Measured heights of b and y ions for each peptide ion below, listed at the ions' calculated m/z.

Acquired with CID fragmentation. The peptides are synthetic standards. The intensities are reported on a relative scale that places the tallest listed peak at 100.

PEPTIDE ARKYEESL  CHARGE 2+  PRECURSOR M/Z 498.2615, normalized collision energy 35
219.134 32 y2
228.146 10 b2
260.156 1 b4(2+)
324.677 10 b5(2+)
348.177 4 y3
356.240 11 b3
384.692 2 y6(2+)
389.198 28 b6(2+)
432.714 100 b7(2+)
462.743 7 y7(2+)
477.219 6 y4
519.304 13 b4
640.282 1 y5
648.346 48 b5
768.377 9 y6
777.389 71 b6
864.421 7 b7

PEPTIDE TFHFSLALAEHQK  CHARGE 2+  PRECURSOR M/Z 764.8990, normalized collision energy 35
249.123 1 b2
275.171 2 y2
386.182 24 b3
412.230 10 y3
494.766 3 b9(2+)
533.251 13 b4
541.273 13 y4
559.287 1 b10(2+)
572.311 4 y10(2+)
612.310 27 y5
620.283 7 b5
627.817 3 b11(2+)
640.841 100 y11(2+)
691.846 23 b12(2+)
714.375 6 y12(2+)
725.394 33 y6
733.367 19 b6
796.431 35 y7
804.404 18 b7
909.515 19 y8
917.488 20 b8
988.525 18 b9
996.547 59 y9
1117.568 14 b10
1143.616 47 y10
1254.627 13 b11
1280.675 4 y11
1382.685 5 b12

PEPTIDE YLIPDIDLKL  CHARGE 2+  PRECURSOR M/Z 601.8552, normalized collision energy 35
260.197 4 y2
277.155 52 b2
373.281 5 y3
390.239 23 b3
407.239 2 y7(2+)
463.781 13 y8(2+)
488.308 2 y4
536.308 5 b9(2+)
715.403 3 b6
716.419 1 y6
813.472 100 y7
830.429 4 b7
926.556 26 y8
943.513 6 b8

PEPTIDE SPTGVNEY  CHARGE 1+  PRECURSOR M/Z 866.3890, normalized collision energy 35
286.140 3 b3
311.124 1 y2
343.161 7 b4
425.167 11 y3
442.230 55 b5
524.235 3 y4
556.273 29 b6
581.257 12 y5
682.304 22 y6
685.315 100 b7
779.357 8 y7

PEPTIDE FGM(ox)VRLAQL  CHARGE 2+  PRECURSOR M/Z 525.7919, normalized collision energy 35
205.097 3 b2
260.160 10 y2
304.155 1 b5(2+)
331.198 4 y3
352.133 6 b3
360.697 3 b6(2+)
396.215 6 b7(2+)
423.747 9 y7(2+)
444.282 8 y4
451.201 56 b4
452.258 16 y8(2+)
460.245 100 b8(2+)
600.383 15 y5
607.302 18 b5
699.451 15 y6
720.386 16 b6
791.423 51 b7
846.487 5 y7
903.508 4 y8
919.482 10 b8

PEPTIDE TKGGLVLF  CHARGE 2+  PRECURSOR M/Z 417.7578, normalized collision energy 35
166.086 50 y1
230.150 13 b2
279.170 32 y2
335.218 17 b7(2+)
344.193 2 b4
378.239 10 y3
457.277 12 b5
556.345 39 b6
605.366 18 y6
669.429 100 b7

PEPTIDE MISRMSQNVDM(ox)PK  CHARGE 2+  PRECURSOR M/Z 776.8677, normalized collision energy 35
244.166 11 y2
391.201 26 y3
834.396 5 b7
948.439 5 b8
1047.507 16 b9
1162.534 100 b10
1309.570 37 b11

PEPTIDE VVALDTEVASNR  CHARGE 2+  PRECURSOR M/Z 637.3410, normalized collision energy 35
199.144 17 b2
270.181 25 b3
289.162 13 y2
338.175 2 y6(2+)
376.194 70 y3
383.265 17 b4
447.231 71 y4
498.292 22 b5
502.754 3 y9(2+)
538.273 31 y10(2+)
546.299 54 y5
587.807 5 y11(2+)
599.340 13 b6
675.342 28 y6
728.383 29 b7
776.390 46 y7
827.451 36 b8
891.417 100 y8
898.488 48 b9
985.520 9 b10
1004.501 37 y9
1075.538 91 y10
1099.563 2 b11

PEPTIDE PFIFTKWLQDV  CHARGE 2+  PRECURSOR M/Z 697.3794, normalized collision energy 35
233.113 23 y2
245.128 51 b2
358.213 46 b3
361.172 35 y3
394.719 7 y6(2+)
460.755 16 b7(2+)
474.256 19 y4
505.281 33 b4
517.297 12 b8(2+)
575.319 14 y9(2+)
581.326 81 b9(2+)
606.329 28 b5
638.840 100 b10(2+)
648.853 19 y10(2+)
660.335 44 y5
734.424 28 b6
788.430 42 y6
889.478 39 y7
920.503 42 b7
1033.587 67 b8
1036.546 65 y8
1149.630 37 y9
1161.646 37 b9
1296.699 7 y10

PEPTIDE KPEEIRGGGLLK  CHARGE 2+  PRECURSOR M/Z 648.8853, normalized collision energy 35
226.155 4 b2
260.197 2 y2
355.198 1 b3
405.727 2 b7(2+)
407.269 1 y8(2+)
471.790 1 y9(2+)
484.240 2 b4
487.324 2 y5
519.291 6 b10(2+)
536.311 7 y10(2+)
544.345 5 y6
575.833 24 b11(2+)
584.838 100 y11(2+)
597.324 2 b5
700.446 2 y7
753.425 3 b6
810.447 9 b7
813.531 9 y8
867.468 1 b8
924.490 3 b9
942.573 9 y9
1037.574 5 b10
1071.616 11 y10
1150.658 11 b11
1168.668 13 y11

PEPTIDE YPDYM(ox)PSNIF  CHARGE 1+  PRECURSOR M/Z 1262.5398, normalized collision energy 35
376.150 5 b3
539.214 4 b4
577.298 55 y5
686.249 77 b5
724.333 18 y6
783.302 3 b6
870.334 8 b7
887.397 8 y7
984.377 32 b8
1002.424 2 y8
1097.461 100 b9
1099.476 13 y9

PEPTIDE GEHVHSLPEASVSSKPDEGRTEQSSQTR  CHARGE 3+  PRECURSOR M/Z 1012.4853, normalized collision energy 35
324.130 5 b3
423.199 9 b4
429.217 2 b8(2+)
468.723 1 y8(2+)
546.773 1 y9(2+)
560.258 12 b5
575.284 4 y10(2+)
578.289 4 y5
639.805 15 y11(2+)
647.290 10 b6
697.319 2 y12(2+)
706.348 9 y6
745.845 7 y13(2+)
760.374 16 b7
809.893 6 y14(2+)
821.913 1 b16(2+)
835.390 2 y7
853.409 2 y15(2+)
879.426 3 b17(2+)
896.925 2 y16(2+)
936.438 4 y8
943.948 3 b18(2+)
946.459 7 y17(2+)
972.458 1 b19(2+)
986.469 9 b9
989.975 7 y18(2+)
1025.493 6 y19(2+)
1050.509 2 b20(2+)
1057.506 1 b10
1090.015 2 y20(2+)
1092.539 6 y9
1101.033 1 b21(2+)
1138.541 84 y21(2+)
1149.561 6 y10
1165.554 2 b22(2+)
1195.083 34 y22(2+)
1229.583 3 b23(2+)
1238.599 50 y23(2+)
1243.607 1 b12
1273.099 3 b24(2+)
1278.603 6 y11
1307.129 100 y24(2+)
1356.663 18 y25(2+)
1393.630 1 y12
1489.714 1 y27(2+)
1545.766 3 b15
1757.845 4 b17

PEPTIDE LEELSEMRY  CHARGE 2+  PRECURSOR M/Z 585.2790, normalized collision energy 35
182.081 9 y1
243.134 42 b2
338.182 15 y2
343.152 3 y5(2+)
372.177 33 b3
399.694 2 y6(2+)
464.216 7 y7(2+)
469.223 36 y3
485.261 38 b4
494.742 70 b8(2+)
528.737 5 y8(2+)
572.293 11 b5
598.265 30 y4
685.297 100 y5
701.335 17 b6
798.381 45 y6
832.376 7 b7
927.424 98 y7
988.477 25 b8
1056.467 6 y8